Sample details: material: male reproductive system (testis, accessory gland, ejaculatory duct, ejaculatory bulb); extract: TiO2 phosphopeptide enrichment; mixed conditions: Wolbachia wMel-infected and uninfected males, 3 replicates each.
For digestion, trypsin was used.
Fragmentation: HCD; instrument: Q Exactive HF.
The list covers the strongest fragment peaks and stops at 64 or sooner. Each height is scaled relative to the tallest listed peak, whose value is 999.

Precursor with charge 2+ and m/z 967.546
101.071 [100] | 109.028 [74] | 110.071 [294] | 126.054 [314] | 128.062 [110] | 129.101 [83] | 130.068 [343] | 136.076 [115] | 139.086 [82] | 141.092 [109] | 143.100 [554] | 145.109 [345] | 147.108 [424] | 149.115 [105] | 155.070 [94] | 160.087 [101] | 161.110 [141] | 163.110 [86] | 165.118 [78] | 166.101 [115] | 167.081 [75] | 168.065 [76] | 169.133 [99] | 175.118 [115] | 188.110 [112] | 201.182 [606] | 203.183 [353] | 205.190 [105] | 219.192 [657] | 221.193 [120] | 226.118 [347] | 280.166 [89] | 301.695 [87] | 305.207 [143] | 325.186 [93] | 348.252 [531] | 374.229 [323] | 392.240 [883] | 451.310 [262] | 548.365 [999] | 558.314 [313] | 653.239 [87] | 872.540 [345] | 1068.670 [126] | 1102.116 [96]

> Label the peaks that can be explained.
y1: 451.310
y2: 548.365
y5: 872.540
y7: 1068.670
b1: 392.240
b3-H3PO4: 558.314
internal VPQ: 325.186
immonium Q: 101.071
cleaved tag: 305.207

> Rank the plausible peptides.
(+304.21)-SPS(+79.97)PIPVPQVPK(+304.21)
Confidence: fairly high, 95%
Other possibilities: none close

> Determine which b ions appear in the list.
b1.